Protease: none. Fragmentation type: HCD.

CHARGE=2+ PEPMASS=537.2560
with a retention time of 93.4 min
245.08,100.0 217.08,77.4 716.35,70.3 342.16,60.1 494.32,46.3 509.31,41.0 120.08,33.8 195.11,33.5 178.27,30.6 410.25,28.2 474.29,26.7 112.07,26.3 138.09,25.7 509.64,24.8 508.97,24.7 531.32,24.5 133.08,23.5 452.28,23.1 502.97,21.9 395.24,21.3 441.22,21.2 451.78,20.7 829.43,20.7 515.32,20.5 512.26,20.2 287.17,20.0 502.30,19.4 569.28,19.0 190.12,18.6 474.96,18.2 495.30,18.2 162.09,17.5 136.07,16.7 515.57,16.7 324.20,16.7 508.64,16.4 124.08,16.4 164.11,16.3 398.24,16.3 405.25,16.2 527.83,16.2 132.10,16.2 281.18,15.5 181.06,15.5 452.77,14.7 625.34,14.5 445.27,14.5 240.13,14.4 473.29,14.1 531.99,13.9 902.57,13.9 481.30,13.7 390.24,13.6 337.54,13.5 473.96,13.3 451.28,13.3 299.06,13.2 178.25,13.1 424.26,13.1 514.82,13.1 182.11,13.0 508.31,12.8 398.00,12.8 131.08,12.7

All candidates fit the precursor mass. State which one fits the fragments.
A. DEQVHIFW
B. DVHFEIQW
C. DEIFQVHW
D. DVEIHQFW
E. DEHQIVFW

Selected: C, DEIFQVHW.

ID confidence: confident, 98%
Ions assigned: b2 at 245.08; a2 at 217.08; y5 at 716.35; y2 at 342.16; F immonium at 120.08; y3 at 441.22; y6 at 829.43; internal-FQVH at 512.26; y4 at 569.28